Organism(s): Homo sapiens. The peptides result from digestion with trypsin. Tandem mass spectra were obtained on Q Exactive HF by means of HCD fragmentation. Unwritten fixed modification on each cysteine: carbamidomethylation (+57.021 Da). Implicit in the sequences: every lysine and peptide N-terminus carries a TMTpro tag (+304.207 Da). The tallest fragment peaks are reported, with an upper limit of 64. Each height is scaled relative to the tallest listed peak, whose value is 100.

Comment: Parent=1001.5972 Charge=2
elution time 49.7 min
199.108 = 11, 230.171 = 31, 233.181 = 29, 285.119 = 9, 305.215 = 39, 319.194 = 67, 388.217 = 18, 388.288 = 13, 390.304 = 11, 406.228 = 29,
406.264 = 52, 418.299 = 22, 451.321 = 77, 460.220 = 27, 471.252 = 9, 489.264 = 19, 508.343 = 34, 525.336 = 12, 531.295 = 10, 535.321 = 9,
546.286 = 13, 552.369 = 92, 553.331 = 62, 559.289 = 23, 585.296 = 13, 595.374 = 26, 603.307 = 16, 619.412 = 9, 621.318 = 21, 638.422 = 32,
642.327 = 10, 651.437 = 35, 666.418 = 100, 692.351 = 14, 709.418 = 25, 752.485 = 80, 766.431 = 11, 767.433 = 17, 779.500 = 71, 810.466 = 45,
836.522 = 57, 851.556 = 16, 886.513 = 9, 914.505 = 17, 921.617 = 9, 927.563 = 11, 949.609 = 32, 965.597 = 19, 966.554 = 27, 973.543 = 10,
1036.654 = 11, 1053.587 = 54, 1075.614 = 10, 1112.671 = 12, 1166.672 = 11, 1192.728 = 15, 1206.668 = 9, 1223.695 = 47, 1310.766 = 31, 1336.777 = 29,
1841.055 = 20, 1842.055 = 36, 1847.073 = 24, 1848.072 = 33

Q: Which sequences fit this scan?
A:
- TFIIGISGVTNSGK - high

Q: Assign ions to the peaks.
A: 305.215 -> tag ion, 406.264 -> b1, 451.321 -> y1, 508.343 -> y2, 525.336 -> a2, 535.321 -> b2-H2O, 553.331 -> b2, 595.374 -> y3, 638.422 -> a3, 666.418 -> b3, 709.418 -> y4, 779.500 -> b4, 810.466 -> y5, 836.522 -> b5, 921.617 -> a6, 949.609 -> b6, 966.554 -> y7, 1053.587 -> y8, 1166.672 -> y9, 1192.728 -> b9, 1206.668 -> y10-NH3, 1223.695 -> y10, 1336.777 -> y11